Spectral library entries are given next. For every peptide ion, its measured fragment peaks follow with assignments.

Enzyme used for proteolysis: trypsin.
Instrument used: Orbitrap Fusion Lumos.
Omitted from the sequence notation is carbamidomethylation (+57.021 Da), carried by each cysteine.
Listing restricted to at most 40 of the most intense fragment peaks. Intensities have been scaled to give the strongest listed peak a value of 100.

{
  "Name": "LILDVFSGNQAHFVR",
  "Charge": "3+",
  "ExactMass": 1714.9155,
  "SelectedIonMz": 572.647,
  "peak_list": [[147.113,9],[157.133,7],[175.119,22,"y1"],[187.107,14,"internal DV-CO"],[187.144,10],[199.180,100,"a2"],[201.123,16,"internal LD-CO"],[205.099,11],[215.102,8,"internal DV"],[219.149,18,"internal VF-CO"],[227.175,46,"b2"],[229.118,23,"internal LD"],[233.164,11],[247.143,10,"internal VF"],[274.187,10,"y2"],[328.187,22,"internal LDV"],[421.255,18,"y3"],[464.741,12,"y8²⁺"],[508.256,28,"y9²⁺"],[516.294,17],[554.265,7],[555.260,12],[558.315,28,"y4"],[581.791,35,"y10²⁺"],[629.351,26,"y5"],[631.325,13,"y11²⁺"],[682.321,9],[688.839,12,"y12²⁺"],[739.389,9],[745.383,17,"y13²⁺"],[746.402,8],[757.411,14,"y6"],[845.454,8],[861.425,12],[871.453,8,"y7"],[928.474,44,"y8"],[960.491,10],[998.478,8,"y9-NH3"],[1015.506,73,"y9"],[1162.575,40,"y10"]]
}
Estimated probability: 99%

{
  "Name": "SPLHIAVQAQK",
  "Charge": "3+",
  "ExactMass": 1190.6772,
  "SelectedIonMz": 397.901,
  "peak_list": [[110.071,92,"imm(H)"],[120.080,27],[129.102,100,"y1-H2O"],[130.086,35,"y1-NH3"],[136.075,67],[143.117,14],[147.112,59,"y1"],[157.097,33,"a2"],[166.061,13],[175.119,22],[183.149,13],[200.102,18,"internal QA"],[223.155,29,"internal LH-CO"],[228.134,14,"internal VQ"],[240.134,17],[251.150,62,"internal LH"],[257.160,20,"y2-H2O"],[258.145,39,"y2-NH3"],[275.170,20,"y2"],[299.172,14,"internal AVQ"],[328.162,14,"internal QAQ"],[346.208,42,"y3"],[348.202,49,"internal PLH"],[370.256,19],[407.239,18,"a4"],[435.235,42,"b4"],[447.760,21,"y8²⁺"],[456.256,21,"y4-H2O"],[457.241,51,"y4-NH3"],[461.286,21,"internal PLHI"],[474.266,28,"y4"],[532.324,27,"internal PLHIA"],[548.317,18,"b5"],[569.304,12],[573.335,34,"y5"],[619.357,25,"b6"],[632.339,17],[644.372,46,"y6"],[666.405,13],[757.455,31,"y7"]]
}
Estimated probability: 99%

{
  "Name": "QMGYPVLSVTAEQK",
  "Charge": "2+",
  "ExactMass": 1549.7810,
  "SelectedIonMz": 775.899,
  "peak_list": [[130.086,9,"y1-NH3"],[136.075,13,"imm(Y)"],[147.113,14,"y1"],[167.081,8],[169.133,25,"internal PV-CO"],[175.119,9],[177.101,7],[184.108,8],[195.076,21],[197.128,16,"internal PV"],[199.180,6],[252.098,9],[257.161,8,"y2-H2O"],[258.145,13,"y2-NH3"],[259.075,30],[275.171,11,"y2"],[276.101,10],[310.213,11,"internal PVL"],[315.112,6],[316.096,62],[333.123,7],[386.203,12,"y3-H2O"],[434.185,19],[435.170,26],[462.181,16,"b4-H2O"],[463.165,11,"b4-NH3"],[471.293,8],[475.252,13,"y4"],[478.302,7],[480.192,6,"b4"],[576.299,25,"y5"],[675.368,11,"y6"],[734.891,10],[762.399,31,"y7"],[766.892,19,"precursor-H2O²⁺"],[797.444,6],[875.482,36,"y8"],[974.546,10,"y9"],[1071.603,100,"y10"],[1275.692,17]]
}
Estimated probability: 99%